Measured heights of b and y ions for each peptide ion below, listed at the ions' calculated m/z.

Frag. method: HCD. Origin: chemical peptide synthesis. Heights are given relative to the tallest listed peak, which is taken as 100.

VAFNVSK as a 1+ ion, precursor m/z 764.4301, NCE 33
(147.113;11) <y1>
(171.113;27) <b2>
(234.145;46) <y2>
(318.181;34) <b3>
(333.213;36) <y3>
(432.224;100) <b4>
(447.256;39) <y4>
(531.293;30) <b5>
(594.325;39) <y5>
(618.325;5) <b6>
(665.362;16) <y6>

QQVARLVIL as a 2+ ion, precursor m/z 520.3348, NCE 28
(132.102;42) <y1>
(245.186;69) <y2>
(257.124;21) <b2>
(348.711;15) <b6++>
(356.193;5) <b3>
(398.245;31) <b7++>
(454.787;23) <b8++>
(583.331;3) <b5>
(613.440;11) <y5>
(684.477;48) <y6>
(696.415;11) <b6>
(783.545;100) <y7>
(795.484;58) <b7>
(908.568;15) <b8>
(911.604;8) <y8>

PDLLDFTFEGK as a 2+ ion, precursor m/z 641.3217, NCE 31
(147.113;22) <y1>
(204.134;31) <y2>
(213.087;100) <b2>
(326.171;58) <b3>
(333.177;12) <y3>
(439.255;9) <b4>
(480.245;17) <y4>
(554.282;13) <b5>
(581.293;17) <y5>
(701.350;6) <b6>
(728.361;25) <y6>
(843.388;58) <y7>
(956.472;43) <y8>
(1069.556;37) <y9>
(1184.583;34) <y10>

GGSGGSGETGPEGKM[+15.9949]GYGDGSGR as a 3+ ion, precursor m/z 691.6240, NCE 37
(115.050;9) <b2>
(175.119;6) <y1>
(202.082;19) <b3>
(232.140;4) <y2>
(259.104;7) <b4>
(316.125;6) <b5>
(319.172;4) <y3>
(376.194;100) <y4>
(403.157;3) <b6>
(458.185;2) <y9++>
(460.179;1) <b7>
(491.221;20) <y5>
(522.232;4) <y10++>
(548.242;57) <y6>
(550.743;16) <y11++>
(589.221;2) <b8>
(615.264;4) <y12++>
(663.791;27) <y13++>
(692.302;29) <y14++>
(742.825;25) <y15++>
(768.327;52) <y8>
(807.347;5) <y16++>
(835.857;13) <y17++>
(879.373;6) <y18++>
(907.884;6) <y19++>
(915.362;21) <y9>
(936.395;3) <y20++>
(1008.422;2) <y22++>
(1043.458;3) <y10>
(1100.479;10) <y11>
(1229.521;2) <y12>
(1326.574;3) <y13>
(1383.596;2) <y14>

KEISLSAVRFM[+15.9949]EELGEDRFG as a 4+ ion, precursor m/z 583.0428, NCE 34
(223.108;5) <y2>
(258.145;7) <b2>
(286.176;3) <b5++>
(329.692;2) <b6++>
(340.654;3) <y6++>
(371.229;10) <b3>
(379.209;16) <y3>
(397.196;3) <y7++>
(458.261;12) <b4>
(492.795;8) <b9++>
(494.236;34) <y4>
(566.330;8) <b10++>
(571.345;14) <b5>
(623.278;16) <y5>
(639.847;17) <b11++>
(658.377;7) <b6>
(680.300;100) <y6>
(704.369;29) <b12++>
(729.414;7) <b7>
(768.890;30) <b13++>
(793.384;25) <y7>
(800.875;1) <y13++>
(825.432;2) <b14++>
(836.393;2) <y14++>
(879.909;2) <y15++>

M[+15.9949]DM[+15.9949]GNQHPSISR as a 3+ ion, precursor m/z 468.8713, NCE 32
(175.119;4) <y1>
(262.151;5) <y2>
(263.070;6) <b2>
(280.164;31) <y5++>
(348.693;7) <y6++>
(375.235;6) <y3>
(410.105;2) <b3>
(412.722;2) <y7++>
(462.267;17) <y4>
(469.744;5) <y8++>
(498.254;27) <y9++>
(559.320;100) <y5>
(571.772;15) <y10++>
(629.286;7) <y11++>
(696.379;10) <y6>
(709.228;3) <b6>
(824.437;2) <y7>
(995.502;1) <y9>

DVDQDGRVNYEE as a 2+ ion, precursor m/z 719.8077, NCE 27
(148.060;87) <y1>
(215.103;87) <b2>
(277.103;34) <y2>
(330.130;33) <b3>
(440.166;19) <y3>
(581.760;34) <b10++>
(646.281;18) <b11++>
(809.379;24) <y6>
(866.400;42) <y7>
(885.406;43) <b8>
(981.427;75) <y8>
(999.449;92) <b9>
(1109.486;30) <y9>
(1162.512;100) <b10>
(1224.513;95) <y10>
(1291.555;32) <b11>

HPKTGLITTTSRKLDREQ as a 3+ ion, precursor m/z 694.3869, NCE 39
(147.076;36) <y1>
(235.119;100) <b2>
(432.220;59) <y3>
(516.283;7) <y8++>
(547.247;7) <y4>
(660.331;12) <y5>
(667.855;12) <y11++>
(724.397;11) <y12++>
(788.426;12) <y6>
(809.450;28) <y14++>
(859.973;95) <y15++>
(924.021;37) <y16++>
(972.547;50) <y17++>

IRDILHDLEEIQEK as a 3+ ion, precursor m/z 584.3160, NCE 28
(147.113;10) <y1>
(270.192;2) <b2>
(276.155;9) <y2>
(374.727;35) <b6++>
(385.219;7) <b3>
(404.214;5) <y3>
(432.240;100) <b7++>
(488.782;25) <b8++>
(498.303;7) <b4>
(517.298;10) <y4>
(553.304;26) <b9++>
(570.780;25) <y9++>
(611.388;52) <b5>
(617.825;46) <b10++>
(627.322;2) <y10++>
(646.341;16) <y5>
(674.367;14) <b11++>
(683.864;5) <y11++>
(738.396;15) <b12++>
(741.378;3) <y12++>
(748.446;6) <b6>
(775.383;28) <y6>
(802.918;11) <b13++>
(863.473;2) <b7>
(888.467;24) <y7>
(976.557;1) <b8>
(1003.494;35) <y8>
(1140.553;2) <y9>
(1234.643;2) <b10>
(1347.727;2) <b11>

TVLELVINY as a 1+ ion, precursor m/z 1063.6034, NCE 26
(201.123;4) <b2>
(296.124;6) <y2>
(314.207;7) <b3>
(409.208;5) <y3>
(443.250;34) <b4>
(508.277;3) <y4>
(556.334;75) <b5>
(621.361;4) <y5>
(655.403;100) <b6>
(768.487;25) <b7>
(863.487;1) <y7>
(882.529;5) <b8>

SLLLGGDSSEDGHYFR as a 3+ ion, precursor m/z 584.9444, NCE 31
(175.119;9) <y1>
(201.123;64) <b2>
(314.207;36) <b3>
(322.187;13) <y2>
(340.169;1) <y5++>
(397.683;2) <y6++>
(427.292;2) <b4>
(462.204;2) <y7++>
(485.251;18) <y3>
(505.720;8) <y8++>
(549.236;23) <y9++>
(606.749;11) <y10++>
(622.310;7) <y4>
(635.260;22) <y11++>
(663.771;100) <y12++>
(679.331;24) <y5>
(720.313;45) <y13++>
(776.855;9) <y14++>
(794.358;20) <y6>
(923.401;15) <y7>
(1010.433;17) <y8>
(1097.465;11) <y9>
(1212.492;2) <y10>
(1269.513;3) <y11>
(1326.535;13) <y12>

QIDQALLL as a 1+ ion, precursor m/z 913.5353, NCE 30
(242.150;47) <b2>
(357.177;62) <b3>
(485.235;45) <b4>
(556.273;100) <b5>
(669.357;64) <b6>
(782.441;17) <b7>